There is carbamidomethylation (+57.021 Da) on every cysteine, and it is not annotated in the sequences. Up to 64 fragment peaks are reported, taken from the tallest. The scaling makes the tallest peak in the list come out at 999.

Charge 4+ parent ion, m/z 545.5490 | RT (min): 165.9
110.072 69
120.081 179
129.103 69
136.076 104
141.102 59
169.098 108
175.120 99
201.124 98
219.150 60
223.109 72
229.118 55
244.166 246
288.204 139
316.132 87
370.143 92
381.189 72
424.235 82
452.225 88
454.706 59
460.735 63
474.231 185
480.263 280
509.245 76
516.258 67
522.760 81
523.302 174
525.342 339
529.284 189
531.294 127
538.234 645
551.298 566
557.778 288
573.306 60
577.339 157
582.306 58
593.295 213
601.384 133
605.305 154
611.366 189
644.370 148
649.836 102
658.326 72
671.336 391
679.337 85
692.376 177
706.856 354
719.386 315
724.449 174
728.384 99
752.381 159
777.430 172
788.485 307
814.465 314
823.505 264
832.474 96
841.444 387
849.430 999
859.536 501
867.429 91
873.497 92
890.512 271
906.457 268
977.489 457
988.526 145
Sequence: APAMHELGGIHALNLEPALPK, 0.90
Theoretical neutral mass: 2178.1619 Da; Error: +2.3 ppm; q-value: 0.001; Order taken from the database: A1-P2, A3-I10, L15-E16, P17-L19, P20-K21
Peaks accounted for: 110.07 imm H; 129.10 y1-H2O; 141.10 a2; 169.10 b2; 244.17 y2; 525.34 y5; 557.78 b11 2+; 593.30 b12 2+; 649.84 b13 2+; 706.86 b14 2+; 977.49 b10

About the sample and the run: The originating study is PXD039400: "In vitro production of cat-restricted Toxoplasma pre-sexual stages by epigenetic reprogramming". The study covers Homo sapiens and Toxoplasma gondii RH. Enzyme: trypsin. Note that the instrument was Q Exactive HF.